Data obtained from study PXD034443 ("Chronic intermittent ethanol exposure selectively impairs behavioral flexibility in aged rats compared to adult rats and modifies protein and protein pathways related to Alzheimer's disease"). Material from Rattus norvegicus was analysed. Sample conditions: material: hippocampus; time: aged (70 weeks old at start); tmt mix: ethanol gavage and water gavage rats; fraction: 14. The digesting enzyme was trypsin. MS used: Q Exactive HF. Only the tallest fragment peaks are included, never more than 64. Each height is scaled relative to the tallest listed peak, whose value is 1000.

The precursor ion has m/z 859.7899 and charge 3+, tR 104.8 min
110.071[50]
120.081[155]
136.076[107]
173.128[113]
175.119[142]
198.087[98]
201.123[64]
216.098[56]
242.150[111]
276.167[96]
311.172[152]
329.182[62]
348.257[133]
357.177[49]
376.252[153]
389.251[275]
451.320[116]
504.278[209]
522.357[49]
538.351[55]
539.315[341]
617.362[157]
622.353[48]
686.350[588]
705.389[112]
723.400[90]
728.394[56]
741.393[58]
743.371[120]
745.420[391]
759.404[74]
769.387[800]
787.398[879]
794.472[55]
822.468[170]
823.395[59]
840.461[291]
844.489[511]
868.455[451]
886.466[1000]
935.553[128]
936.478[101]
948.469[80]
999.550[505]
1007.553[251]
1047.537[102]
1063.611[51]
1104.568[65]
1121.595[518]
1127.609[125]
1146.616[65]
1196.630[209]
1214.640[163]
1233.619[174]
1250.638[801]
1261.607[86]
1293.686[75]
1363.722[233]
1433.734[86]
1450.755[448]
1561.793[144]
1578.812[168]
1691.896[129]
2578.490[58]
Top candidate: (+304.21)-AYM(+15.99)TVLQSIENYVQIDITR (0.99)
Chemical formula: C108[13C]7H186N26[15N]2O36S | Mass error: -0.1 ppm | Share of listed intensity explained: 87% | Backbone bonds with an ion: 18 of 18 | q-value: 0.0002 | From protein: Nck-associated protein 1 (Nckap1, A0A8I5ZSX9) | Residues: 751-769 | Species: Rattus norvegicus
Annotated peaks:
110.071[50] [?]
120.081[155] [?]
136.076[107] [imm(Y)]
173.128[113] [int(TV-28)]
175.119[142] [y1]
198.087[98] [int(QS-18)]
201.123[64] [int(TV)]
216.098[56] [int(QS)]
242.150[111] [int(LQ)]
276.167[96] [y2]
311.172[152] [int(LQS-18)]
329.182[62] [int(LQS)]
348.257[133] [a1]
357.177[49] [int(IEN)]
376.252[153] [b1]
389.251[275] [y3]
451.320[116] [?]
504.278[209] [y4]
522.357[49] [?]
538.351[55] [?]
539.315[341] [b2]
617.362[157] [y5]
622.353[48] [b3-64]
686.350[588] [b3]
705.389[112] [?]
723.400[90] [b4-64]
728.394[56] [y6-17]
741.393[58] [?]
743.371[120] [?]
745.420[391] [y6]
759.404[74] [a4]
769.387[800] [b4-18]
787.398[879] [b4]
794.472[55] [?]
822.468[170] [b5-64]
823.395[59] [?]
840.461[291] [?]
844.489[511] [y7]
868.455[451] [b5-18]
886.466[1000] [b5]
935.553[128] [b6-64]
936.478[101] [?]
948.469[80] [?]
999.550[505] [b6]
1007.553[251] [y8]
1047.537[102] [?]
1063.611[51] [b7-64]
1104.568[65] [y9-17]
1121.595[518] [y9]
1127.609[125] [b7]
1146.616[65] [?]
1196.630[209] [b8-18]
1214.640[163] [b8]
1233.619[174] [y10-17]
1250.638[801] [y10]
1261.607[86] [?]
1293.686[75] [?]
1363.722[233] [y11]
1433.734[86] [y12-17]
1450.755[448] [y12]
1561.793[144] [y13-17]
1578.812[168] [y13]
1691.896[129] [y14]
2578.490[58] [?]